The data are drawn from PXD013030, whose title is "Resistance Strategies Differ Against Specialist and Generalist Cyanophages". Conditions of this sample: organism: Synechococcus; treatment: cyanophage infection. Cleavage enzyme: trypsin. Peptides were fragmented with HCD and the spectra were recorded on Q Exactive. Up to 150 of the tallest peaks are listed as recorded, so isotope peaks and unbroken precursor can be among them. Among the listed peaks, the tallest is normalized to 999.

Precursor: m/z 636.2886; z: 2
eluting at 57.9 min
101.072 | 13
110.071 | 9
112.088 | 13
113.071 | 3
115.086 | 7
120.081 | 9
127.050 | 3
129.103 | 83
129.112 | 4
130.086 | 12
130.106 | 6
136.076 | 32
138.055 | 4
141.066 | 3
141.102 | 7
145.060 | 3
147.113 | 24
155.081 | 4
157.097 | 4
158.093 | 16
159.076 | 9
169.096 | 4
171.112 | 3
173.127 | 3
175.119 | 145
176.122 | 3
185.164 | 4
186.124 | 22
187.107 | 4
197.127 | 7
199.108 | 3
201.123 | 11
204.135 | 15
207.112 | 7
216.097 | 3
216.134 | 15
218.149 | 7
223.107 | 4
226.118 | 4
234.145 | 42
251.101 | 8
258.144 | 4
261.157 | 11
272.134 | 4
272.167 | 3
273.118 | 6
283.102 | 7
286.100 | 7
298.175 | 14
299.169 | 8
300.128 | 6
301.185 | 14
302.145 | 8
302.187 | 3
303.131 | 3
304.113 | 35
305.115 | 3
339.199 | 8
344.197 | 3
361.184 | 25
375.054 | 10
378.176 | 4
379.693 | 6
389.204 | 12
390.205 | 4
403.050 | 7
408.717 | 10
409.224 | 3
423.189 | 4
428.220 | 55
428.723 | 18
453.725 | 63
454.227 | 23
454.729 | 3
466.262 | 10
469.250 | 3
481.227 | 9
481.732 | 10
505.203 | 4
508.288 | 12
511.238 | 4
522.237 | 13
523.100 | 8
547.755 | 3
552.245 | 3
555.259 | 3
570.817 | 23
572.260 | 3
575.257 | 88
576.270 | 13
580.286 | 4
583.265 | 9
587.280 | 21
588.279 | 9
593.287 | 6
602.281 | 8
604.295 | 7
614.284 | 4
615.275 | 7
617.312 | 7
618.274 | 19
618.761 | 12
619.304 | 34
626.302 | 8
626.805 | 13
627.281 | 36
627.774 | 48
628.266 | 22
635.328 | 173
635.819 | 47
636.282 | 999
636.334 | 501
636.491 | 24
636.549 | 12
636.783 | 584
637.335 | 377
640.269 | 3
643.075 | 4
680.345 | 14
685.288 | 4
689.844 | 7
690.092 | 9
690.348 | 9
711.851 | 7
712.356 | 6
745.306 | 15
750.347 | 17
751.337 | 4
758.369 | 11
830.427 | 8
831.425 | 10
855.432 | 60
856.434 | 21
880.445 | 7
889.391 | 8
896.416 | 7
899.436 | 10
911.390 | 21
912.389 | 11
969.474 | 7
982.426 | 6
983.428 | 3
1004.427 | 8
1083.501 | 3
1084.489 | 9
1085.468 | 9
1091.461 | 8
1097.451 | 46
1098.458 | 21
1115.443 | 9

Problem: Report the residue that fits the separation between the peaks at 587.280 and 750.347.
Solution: The spacing of 163.067 matches tyrosine (Y), whose residue mass is 163.063.

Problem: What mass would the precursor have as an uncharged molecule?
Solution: The neutral mass is 1270.563 Da, from (m/z − 1.00728) × 2.

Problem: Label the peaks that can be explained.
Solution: 175.119 = y1, 361.184 = y3, 587.280 = y5, 750.347 = y6, 453.725 = y7(2+), 511.238 = y8(2+), 251.101 = b2, 522.237 = b4, 685.288 = b5, 911.390 = b7, 982.426 = b8, 1097.451 = b9, 158.093 = y1-NH3, 272.134 = y2-H2O, 273.118 = y2-NH3, 505.203 = b4-NH3, 223.107 = a2, 627.281 = precursor-H2O(2+), 627.774 = precursor-NH3(2+), 636.282 = precursor(2+), 112.088 = Imm-R-NH3, 136.076 = Imm-Y, 176.122 = y1+i, 454.227 = y7(2+)+i, 454.729 = y7(2+)+2i, 588.279 = y5+i, 912.389 = b7+i, 983.428 = b8+i, 1098.458 = b9+i

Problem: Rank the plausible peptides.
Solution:
1. YSDRYPEADR | high